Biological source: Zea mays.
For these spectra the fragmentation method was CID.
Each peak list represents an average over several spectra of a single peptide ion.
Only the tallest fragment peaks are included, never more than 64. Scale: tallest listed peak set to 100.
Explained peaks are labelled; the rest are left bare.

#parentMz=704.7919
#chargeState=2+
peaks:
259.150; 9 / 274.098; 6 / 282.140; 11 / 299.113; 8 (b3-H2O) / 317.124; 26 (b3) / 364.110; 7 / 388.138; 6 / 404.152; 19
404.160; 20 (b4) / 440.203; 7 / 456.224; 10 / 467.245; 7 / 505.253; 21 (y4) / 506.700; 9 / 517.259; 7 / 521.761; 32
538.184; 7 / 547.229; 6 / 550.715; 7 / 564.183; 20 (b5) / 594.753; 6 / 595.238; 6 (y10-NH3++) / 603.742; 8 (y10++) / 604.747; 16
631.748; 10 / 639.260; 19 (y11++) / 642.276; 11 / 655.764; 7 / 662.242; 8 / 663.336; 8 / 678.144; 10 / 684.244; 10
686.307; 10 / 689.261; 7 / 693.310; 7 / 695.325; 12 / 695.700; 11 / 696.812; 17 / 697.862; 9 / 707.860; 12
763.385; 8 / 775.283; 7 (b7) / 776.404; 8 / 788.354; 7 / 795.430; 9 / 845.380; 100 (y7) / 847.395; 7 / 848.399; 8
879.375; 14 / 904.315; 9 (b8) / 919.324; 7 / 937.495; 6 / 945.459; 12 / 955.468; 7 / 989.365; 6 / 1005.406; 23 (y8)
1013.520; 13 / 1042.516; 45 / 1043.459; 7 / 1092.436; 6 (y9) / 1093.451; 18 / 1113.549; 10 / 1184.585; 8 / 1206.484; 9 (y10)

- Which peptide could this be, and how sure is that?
  MANSC[Carbamidomethyl]PNEGIC[Carbamidomethyl]R - almost certain, 99%

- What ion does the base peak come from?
  The ion y7 gives the peak at m/z 845.380; it corresponds to the last 7 residues (PNEGICR), charge 1+.

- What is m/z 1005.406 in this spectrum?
  m/z 1005.406, ion y8, the last 8 residues (CPNEGICR), charge 1+.